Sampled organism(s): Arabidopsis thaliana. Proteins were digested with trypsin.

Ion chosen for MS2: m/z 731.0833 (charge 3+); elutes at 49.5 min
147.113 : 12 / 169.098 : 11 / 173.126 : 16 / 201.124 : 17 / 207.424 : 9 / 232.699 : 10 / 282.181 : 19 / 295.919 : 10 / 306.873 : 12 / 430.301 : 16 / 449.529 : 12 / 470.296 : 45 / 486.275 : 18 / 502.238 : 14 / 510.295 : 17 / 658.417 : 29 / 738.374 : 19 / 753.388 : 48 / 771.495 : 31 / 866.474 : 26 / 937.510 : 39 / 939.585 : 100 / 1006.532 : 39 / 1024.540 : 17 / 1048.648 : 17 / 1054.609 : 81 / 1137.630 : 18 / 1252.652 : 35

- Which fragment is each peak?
  y1 +K at 147.11, y4 +LAV at 430.30, y6 +VE at 658.42, y7 +L at 771.50, y9 +PA at 939.59, y9 2+ at 470.30, y10 +D at 1054.61, b7 at 753.39, b8 +L at 866.47, b9 +A at 937.51, b10 +S at 1024.54, b11 +I at 1137.63, b12 +D at 1252.65, b10-H2O at 1006.53, int PA at 169.10, int SI-CO at 173.13, int SI at 201.12, int PAL at 282.18, int PALVE at 510.30

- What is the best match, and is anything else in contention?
  1) KLQDPNGLASIDPALVELAVK: near certain

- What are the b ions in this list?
  b7, b8, b9, b10, b11 and b12.

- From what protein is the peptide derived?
  (thale cress) hypothetical protein (At5g18540, A0A178ULJ7), residues 62 to 82.